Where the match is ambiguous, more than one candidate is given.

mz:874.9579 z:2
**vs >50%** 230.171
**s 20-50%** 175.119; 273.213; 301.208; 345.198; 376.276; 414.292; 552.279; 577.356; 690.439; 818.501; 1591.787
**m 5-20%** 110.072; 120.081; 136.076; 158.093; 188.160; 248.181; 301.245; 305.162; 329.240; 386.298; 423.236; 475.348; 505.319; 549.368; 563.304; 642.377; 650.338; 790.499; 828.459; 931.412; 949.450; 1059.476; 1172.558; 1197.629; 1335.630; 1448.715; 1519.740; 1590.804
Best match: [+229.1629]-ALYLQYTDETFR
Match confidence: 0.99
Modified residues: a TMT 6/10/11-plex tag on the N-terminus; Elemental formula: C78[13C]4H122N17[15N]O24; Theoretical neutral mass: 1747.8984 Da; Precursor error: +1.6 ppm; Explained intensity: 68%; Backbone bonds with an ion: 8 of 11; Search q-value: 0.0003; Protein match: Ceruloplasmin (CP, P00450); Position in protein: 70-81; Order taken from the database: Y6-D8, T10-F11
Identified fragments:
tag ion	230.171
b1	301.208
y4	552.279
b3	577.356
b2	414.292
b5	818.501
y1	175.119
a1	273.213
b4	690.439
imm(Y)	136.076
y10	1335.630
imm(F)	120.081
y9	1172.558
y3	423.236
y11	1448.715
y8	1059.476
a2	386.298
y7	931.412
y2-NH3	305.162
b8	1197.629
y1-NH3	158.093
a5	790.499
a3	549.368

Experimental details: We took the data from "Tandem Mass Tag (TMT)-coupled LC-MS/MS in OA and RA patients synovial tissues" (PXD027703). The sample originates from Homo sapiens. Recorded for this sample: run type: fraction series; material: synovial tissue; mixed groups: rheumatoid arthritis pools and osteoarthritis pools; extract: high pH reversed-phase peptide fraction. Digestion protease: trypsin. Instrument and fragmentation method: Q Exactive, HCD.